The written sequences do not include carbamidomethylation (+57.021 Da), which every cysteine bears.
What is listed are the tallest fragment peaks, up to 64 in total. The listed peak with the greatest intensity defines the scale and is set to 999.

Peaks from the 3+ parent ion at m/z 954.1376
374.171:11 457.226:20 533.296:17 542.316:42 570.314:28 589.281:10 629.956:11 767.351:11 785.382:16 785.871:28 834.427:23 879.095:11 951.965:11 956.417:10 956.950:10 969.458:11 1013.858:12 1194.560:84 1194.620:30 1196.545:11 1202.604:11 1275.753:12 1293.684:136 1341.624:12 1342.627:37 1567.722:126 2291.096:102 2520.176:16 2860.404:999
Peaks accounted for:
1194.560 y9
1341.624 y10 +F
1567.722 y12 +PE
2291.096 y18
1202.604 y19²⁺ +L
457.226 b4
570.314 b5 +L
1194.620 b10
1293.684 b11 +V
2860.404 precursor
374.171 int(PEF)
Proposed peptides: {"LDLDLPVQHYVPEFPEK[hydroxyisobutyryl]EYEGEK": 0.35}
Measured neutral mass: 2859.391 Da

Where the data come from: The sample was obtained from Mus musculus. The digesting enzyme was trypsin. For these measurements the instrument was timsTOF Pro. These are deconvoluted peaks, so an ion of higher charge, the precursor included, can appear at its 1+ m/z.